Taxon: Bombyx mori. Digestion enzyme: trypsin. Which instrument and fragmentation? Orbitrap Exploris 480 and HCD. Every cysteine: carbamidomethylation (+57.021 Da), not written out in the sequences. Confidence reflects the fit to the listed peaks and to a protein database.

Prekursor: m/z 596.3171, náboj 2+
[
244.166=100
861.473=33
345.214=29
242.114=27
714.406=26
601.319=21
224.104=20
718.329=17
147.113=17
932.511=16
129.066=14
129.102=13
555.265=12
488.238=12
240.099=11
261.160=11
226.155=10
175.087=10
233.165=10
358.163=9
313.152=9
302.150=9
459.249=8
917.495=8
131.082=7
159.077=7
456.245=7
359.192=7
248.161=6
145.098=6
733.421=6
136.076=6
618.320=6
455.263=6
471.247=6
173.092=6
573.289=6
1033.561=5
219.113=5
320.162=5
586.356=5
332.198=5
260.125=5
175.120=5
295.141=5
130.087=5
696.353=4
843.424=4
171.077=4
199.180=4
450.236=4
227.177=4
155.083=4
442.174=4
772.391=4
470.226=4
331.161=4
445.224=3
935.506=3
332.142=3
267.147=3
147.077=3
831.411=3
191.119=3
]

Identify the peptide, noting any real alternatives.
ASTAFLIEDPK
Certainty: very strong, 99%

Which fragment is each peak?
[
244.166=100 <y2>
861.473=33 <y7>
345.214=29 <unassigned>
242.114=27 <b3-18>
714.406=26 <y6>
601.319=21 <y5>
224.104=20 <unassigned>
718.329=17 <unassigned>
147.113=17 <y1>
932.511=16 <y8>
129.066=14 <unassigned>
129.102=13 <y1-18>
555.265=12 <unassigned>
488.238=12 <y4>
240.099=11 <unassigned>
261.160=11 <int FL>
226.155=10 <y2-18>
175.087=10 <unassigned>
233.165=10 <int FL-28>
358.163=9 <int IED>
313.152=9 <b4-18>
302.150=9 <int TAF-18>
459.249=8 <unassigned>
917.495=8 <unassigned>
131.082=7 <a2>
159.077=7 <b2>
456.245=7 <unassigned>
359.192=7 <y3>
248.161=6 <unassigned>
145.098=6 <int TA-28>
733.421=6 <unassigned>
136.076=6 <unassigned>
618.320=6 <unassigned>
455.263=6 <unassigned>
471.247=6 <int LIED>
173.092=6 <int TA>
573.289=6 <unassigned>
1033.561=5 <y9>
219.113=5 <int AF>
320.162=5 <int TAF>
586.356=5 <unassigned>
332.198=5 <int AFL>
260.125=5 <b3>
175.120=5 <unassigned>
295.141=5 <unassigned>
130.087=5 <y1-17>
696.353=4 <unassigned>
843.424=4 <unassigned>
171.077=4 <unassigned>
199.180=4 <int LI-28>
450.236=4 <unassigned>
227.177=4 <int LI>
155.083=4 <int TA-18>
442.174=4 <unassigned>
772.391=4 <unassigned>
470.226=4 <y4-18>
331.161=4 <b4>
445.224=3 <unassigned>
935.506=3 <unassigned>
332.142=3 <unassigned>
267.147=3 <unassigned>
147.077=3 <unassigned>
831.411=3 <unassigned>
191.119=3 <int AF-28>
]

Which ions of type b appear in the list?
b2, b3 and b4.

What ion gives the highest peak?
The signal at m/z 244.166 is annotated y2: the last 2 residues (PK), charge 1+.

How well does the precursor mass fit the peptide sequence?
That is an error of +1.1 ppm, since the calculated m/z is 596.3164.

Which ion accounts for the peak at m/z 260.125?
At m/z 260.125: b3, corresponding to the first 3 residues (AST), charge 1+.